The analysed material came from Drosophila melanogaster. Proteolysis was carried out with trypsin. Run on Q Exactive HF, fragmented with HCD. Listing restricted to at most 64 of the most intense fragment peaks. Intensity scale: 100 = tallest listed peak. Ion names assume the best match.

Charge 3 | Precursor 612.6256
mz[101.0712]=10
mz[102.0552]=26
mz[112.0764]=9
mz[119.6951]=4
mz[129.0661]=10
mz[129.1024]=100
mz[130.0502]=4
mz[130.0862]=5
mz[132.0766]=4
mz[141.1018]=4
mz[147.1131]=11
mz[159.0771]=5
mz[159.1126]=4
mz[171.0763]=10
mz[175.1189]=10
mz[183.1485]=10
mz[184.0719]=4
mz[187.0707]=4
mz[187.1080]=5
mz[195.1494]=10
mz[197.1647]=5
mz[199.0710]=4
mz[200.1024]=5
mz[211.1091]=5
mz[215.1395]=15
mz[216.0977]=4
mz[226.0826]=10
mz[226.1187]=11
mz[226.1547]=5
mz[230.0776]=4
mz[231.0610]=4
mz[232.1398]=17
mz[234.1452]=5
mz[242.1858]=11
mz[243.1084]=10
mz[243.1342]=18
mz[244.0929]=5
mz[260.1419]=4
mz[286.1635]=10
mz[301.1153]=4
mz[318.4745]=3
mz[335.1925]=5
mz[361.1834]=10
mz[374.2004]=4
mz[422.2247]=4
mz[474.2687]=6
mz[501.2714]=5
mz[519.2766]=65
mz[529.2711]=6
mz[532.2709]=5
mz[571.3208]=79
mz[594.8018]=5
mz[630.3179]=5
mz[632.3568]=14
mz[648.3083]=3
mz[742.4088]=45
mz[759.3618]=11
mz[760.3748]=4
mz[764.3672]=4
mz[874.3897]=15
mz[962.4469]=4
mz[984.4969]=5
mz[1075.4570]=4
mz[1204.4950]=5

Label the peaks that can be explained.
- 147.1131: y1
- 234.1452: y2
- 335.1925: y3
- 422.2247: y4
- 519.2766: y5
- 260.1419: y5^2+
- 632.3568: y6
- 187.1080: b2
- 529.2711: b5
- 630.3179: b6
- 759.3618: b7
- 874.3897: b8
- 1075.4570: b10
- 1204.4950: b11
- 129.1024: y1-18
- 130.0862: y1-17
- 501.2714: y5-18
- 159.1126: a2
- 102.0552: Imm-E

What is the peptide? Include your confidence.
SVRGETEDSNELPSTSK 0.99

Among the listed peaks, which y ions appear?
y1, y2, y3, y4, y5 and y6.